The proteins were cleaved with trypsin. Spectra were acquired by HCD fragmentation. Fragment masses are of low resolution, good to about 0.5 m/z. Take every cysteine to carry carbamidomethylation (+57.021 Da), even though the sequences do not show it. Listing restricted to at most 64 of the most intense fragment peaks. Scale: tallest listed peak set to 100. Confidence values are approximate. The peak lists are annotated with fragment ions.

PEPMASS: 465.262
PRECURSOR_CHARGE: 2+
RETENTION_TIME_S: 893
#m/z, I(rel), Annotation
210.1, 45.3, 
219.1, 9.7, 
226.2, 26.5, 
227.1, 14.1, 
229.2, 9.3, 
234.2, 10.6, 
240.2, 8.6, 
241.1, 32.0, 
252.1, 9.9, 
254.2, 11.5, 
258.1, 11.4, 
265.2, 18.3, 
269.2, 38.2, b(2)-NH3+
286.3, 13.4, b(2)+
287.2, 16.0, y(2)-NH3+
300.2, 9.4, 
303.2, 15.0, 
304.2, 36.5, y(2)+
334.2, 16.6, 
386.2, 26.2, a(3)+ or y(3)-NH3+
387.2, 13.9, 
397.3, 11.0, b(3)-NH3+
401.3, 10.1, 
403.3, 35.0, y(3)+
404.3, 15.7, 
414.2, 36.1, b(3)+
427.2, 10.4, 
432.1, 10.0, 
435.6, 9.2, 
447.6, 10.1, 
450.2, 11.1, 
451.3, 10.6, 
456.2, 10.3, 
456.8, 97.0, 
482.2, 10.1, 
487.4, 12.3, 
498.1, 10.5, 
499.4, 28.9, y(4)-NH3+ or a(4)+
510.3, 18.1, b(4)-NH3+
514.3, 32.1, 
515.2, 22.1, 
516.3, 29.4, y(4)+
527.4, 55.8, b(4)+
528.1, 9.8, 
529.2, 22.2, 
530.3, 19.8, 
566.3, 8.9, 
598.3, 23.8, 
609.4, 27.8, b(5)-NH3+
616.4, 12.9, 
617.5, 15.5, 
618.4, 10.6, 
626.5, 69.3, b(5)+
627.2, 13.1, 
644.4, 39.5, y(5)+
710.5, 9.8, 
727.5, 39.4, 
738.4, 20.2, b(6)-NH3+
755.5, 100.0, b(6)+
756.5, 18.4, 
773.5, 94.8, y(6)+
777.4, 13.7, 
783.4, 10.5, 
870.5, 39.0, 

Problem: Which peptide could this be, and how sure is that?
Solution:
* REQLVER: 99%

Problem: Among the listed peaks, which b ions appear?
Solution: b2, b3, b4, b5 and b6.

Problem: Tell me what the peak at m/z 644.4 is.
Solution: m/z 644.4 = y(5)+; the last 5 residues (QLVER), charge 1+.

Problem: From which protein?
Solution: DISP complex protein LRCH3 (LRCH3, Q96II8), residues 472 to 478.